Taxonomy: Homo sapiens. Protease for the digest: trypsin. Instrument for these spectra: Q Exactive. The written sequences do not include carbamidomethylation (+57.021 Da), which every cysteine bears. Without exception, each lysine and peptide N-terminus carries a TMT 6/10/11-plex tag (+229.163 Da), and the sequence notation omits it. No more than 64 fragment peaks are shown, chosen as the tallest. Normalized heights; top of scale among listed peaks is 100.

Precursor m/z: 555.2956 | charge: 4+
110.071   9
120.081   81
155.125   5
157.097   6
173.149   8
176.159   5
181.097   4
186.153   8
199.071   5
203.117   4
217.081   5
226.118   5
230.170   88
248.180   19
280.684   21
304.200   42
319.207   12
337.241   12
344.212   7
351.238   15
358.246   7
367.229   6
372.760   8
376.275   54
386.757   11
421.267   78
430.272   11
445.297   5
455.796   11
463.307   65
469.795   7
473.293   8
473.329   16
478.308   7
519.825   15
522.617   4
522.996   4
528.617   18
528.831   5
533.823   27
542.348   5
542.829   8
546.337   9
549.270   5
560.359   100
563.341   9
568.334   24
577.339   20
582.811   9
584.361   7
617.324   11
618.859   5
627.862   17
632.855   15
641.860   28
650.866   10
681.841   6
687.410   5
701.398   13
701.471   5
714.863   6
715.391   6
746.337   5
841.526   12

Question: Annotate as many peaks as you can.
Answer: y3 = 560.359; intact tag = 230.170; F immonium = 120.081; b4-H3PO4 2+ = 421.267; y2 = 463.307; y1 = 376.275; b8-H3PO4 2+ = 641.860; b6-H3PO4 2+ = 533.823; y3 2+ = 280.684; b7-H3PO4 2+ = 577.339; b2 2+ = 351.238; b4-H3PO4 = 841.526; b7-H2O 2+ = 617.324; b3 2+ = 386.757; b6 2+ = 582.811; b1 = 344.212; b5-H3PO4 2+ = 469.795; b9-H3PO4 2+ = 715.391; b8-H2O 2+ = 681.841; internal SE = 217.081; y3-H2O = 542.348; internal SE-H2O = 199.071; y2-H2O = 445.297; b2 = 701.471; internal PQ = 226.118

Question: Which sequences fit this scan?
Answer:
* NKAS[+79.9663]PQSEFMPSK (99%)

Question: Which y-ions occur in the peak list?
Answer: y1, y2 and y3.

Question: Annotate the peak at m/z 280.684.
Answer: m/z 280.684: y3 2+, the last 3 residues (PSK), charge 2+.

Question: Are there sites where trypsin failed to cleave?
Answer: 1, after K2.

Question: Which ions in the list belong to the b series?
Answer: b1, b2, b3 and b6.